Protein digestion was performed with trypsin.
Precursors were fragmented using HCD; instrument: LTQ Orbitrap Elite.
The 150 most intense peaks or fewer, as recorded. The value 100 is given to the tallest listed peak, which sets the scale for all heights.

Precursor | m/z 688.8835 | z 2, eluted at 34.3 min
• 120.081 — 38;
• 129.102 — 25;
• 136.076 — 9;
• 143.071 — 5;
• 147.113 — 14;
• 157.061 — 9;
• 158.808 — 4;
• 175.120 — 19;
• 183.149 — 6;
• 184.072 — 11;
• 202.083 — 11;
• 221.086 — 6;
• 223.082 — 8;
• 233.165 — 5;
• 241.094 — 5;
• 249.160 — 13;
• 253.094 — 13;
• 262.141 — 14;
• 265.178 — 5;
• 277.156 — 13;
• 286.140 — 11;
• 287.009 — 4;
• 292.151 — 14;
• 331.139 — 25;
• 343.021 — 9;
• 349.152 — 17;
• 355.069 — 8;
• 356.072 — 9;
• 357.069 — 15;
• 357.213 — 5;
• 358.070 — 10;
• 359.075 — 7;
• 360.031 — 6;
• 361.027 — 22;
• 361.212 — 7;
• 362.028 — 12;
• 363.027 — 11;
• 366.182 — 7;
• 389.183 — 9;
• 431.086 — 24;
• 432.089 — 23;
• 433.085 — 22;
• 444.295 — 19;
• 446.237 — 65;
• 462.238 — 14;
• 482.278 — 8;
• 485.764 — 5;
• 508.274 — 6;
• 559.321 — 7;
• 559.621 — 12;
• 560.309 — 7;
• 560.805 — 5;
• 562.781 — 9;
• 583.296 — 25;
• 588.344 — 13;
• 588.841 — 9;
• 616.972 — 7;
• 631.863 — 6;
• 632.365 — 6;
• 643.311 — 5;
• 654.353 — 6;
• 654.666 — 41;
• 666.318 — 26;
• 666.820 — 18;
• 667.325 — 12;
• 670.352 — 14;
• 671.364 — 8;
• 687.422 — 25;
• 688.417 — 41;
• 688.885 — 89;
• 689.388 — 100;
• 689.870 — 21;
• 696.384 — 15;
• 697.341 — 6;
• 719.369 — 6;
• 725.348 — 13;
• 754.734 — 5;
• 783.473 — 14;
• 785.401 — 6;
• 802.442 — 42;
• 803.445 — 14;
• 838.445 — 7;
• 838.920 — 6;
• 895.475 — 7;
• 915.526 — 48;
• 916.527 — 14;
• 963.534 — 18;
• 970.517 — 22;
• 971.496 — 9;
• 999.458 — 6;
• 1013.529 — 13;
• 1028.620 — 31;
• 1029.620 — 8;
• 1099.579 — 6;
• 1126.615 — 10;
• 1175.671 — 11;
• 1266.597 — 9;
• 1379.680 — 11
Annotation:
- 120.081: imm F
- 175.120: y1
- 184.072: b2-H2O
- 202.083: b2
- 286.140: DGI internal
- 331.139: b3-H2O
- 349.152: b3
- 357.213: IDK internal
- 444.295: y4
- 462.238: b4
- 559.321: y5
- 588.344: y10²⁺
- 588.841: y10²⁺ isotope
- 631.863: y11²⁺
- 632.365: y11²⁺ isotope
- 688.885: precursor²⁺
- 689.388: precursor²⁺ isotope
- 802.442: y7
- 803.445: y7 isotope
- 915.526: y8
- 916.527: y8 isotope
- 1028.620: y9
- 1029.620: y9 isotope
- 1175.671: y10
Best match: (cam)-GSFLIDKDGIVR [80%]
Precursor neutral mass: 1375.752 Da